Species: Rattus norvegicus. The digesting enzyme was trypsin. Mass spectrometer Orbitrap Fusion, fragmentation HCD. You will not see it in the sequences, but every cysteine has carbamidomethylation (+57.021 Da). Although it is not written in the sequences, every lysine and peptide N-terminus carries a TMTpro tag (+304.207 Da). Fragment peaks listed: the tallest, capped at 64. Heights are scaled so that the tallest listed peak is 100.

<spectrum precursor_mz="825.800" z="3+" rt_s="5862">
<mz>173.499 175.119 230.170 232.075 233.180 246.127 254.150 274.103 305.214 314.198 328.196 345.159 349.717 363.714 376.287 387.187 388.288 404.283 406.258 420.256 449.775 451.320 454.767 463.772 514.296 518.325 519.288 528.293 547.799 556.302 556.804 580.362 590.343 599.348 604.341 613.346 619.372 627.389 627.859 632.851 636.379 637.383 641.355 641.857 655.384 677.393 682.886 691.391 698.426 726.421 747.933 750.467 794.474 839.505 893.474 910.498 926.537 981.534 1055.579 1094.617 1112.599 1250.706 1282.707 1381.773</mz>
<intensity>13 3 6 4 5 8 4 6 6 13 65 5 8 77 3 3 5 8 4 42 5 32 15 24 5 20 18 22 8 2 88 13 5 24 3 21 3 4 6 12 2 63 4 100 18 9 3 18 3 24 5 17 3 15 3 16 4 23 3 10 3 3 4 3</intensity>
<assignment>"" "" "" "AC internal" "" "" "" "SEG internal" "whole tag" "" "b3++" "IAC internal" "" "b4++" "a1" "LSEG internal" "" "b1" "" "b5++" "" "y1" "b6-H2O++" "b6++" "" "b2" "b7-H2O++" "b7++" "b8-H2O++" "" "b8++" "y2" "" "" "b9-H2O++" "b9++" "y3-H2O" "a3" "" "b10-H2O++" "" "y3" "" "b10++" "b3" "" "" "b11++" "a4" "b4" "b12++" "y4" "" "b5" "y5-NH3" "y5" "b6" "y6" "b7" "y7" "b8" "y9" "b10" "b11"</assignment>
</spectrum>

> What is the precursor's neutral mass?
2474.378 Da, which is the difference m/z − 1.00728 multiplied by 3.

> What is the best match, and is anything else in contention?
VNHALSEGLGVIACIGEK [99%]